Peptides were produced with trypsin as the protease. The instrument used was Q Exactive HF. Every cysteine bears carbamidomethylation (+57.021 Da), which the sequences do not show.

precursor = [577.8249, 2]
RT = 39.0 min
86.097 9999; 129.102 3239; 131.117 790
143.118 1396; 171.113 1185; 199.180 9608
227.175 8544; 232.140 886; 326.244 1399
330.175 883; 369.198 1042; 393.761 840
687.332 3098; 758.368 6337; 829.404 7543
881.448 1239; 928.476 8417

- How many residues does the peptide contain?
  It contains 11 residues.

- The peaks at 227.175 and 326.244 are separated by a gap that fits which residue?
  Between the peaks lies a gap of 99.069, matching valine (V), for which the residue mass is 99.068.

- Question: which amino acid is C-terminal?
  R = arginine.

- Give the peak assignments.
  86.097 imm. L/I | 143.118 int VA-CO | 171.113 int VA | 199.180 a2 | 227.175 b2 | 232.140 y2 | 326.244 b3 | 369.198 y3 | 687.332 y6 | 758.368 y7 | 829.404 y8 | 928.476 y9

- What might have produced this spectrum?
  IIVAAGNFHGR
ID confidence: very high

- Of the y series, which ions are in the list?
  y2, y3, y6, y7, y8 and y9.

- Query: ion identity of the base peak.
  The identity of the m/z 86.097 peak is imm. L/I: the immonium ion of leucine or isoleucine.

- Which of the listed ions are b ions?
  b2 and b3.